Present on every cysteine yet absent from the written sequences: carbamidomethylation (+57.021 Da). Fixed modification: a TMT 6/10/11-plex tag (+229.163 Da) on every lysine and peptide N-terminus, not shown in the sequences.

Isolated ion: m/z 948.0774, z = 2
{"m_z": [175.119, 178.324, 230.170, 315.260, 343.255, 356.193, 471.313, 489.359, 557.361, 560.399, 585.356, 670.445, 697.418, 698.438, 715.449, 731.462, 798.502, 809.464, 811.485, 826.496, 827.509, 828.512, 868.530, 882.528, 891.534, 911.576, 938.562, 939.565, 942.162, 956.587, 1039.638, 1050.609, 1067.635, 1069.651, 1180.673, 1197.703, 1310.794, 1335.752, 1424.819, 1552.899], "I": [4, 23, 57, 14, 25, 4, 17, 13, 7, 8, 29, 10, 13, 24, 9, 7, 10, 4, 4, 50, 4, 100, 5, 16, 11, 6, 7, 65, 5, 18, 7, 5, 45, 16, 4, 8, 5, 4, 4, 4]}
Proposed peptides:
1) LQNLQLQPGNAKL	near certain, 99%
Mods: only the fixed ones | Monoisotopic mass: 1894.1406 Da | Bond coverage: 11 of 12 | Protein: Sterol carrier protein 2 (SCP2, P22307) | Protein positions: 535-547 | Taxon: Homo sapiens | Neutral mass: 1894.140 Da | Residues whose order the peaks leave open: G9-N10
Assigned peaks:
ion	m/z
y2	489.359
y3	560.399
y5	731.462
y6	828.512
y7	956.587
y8	1069.651
y9	1197.703
y10	1310.794
y11	1424.819
y12	1552.899
b1	343.255
b2	471.313
b3	585.356
b4	698.438
b5	826.496
b6	939.565
b7	1067.635
b10	1335.752
b12^2+	882.528
y6-NH3	811.485
y9-NH3	1180.673
b5-NH3	809.464
b7-NH3	1050.609
a1	315.260
a3	557.361
a4	670.445
a5	798.502
a7	1039.638
int QNL	356.193
int PGNAK	697.418
cleaved tag	230.170

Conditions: Species: Homo sapiens. Conditions of this sample: material: cultured cells. Digest: trypsin. Fragmentation: HCD; instrument: Orbitrap Fusion Lumos.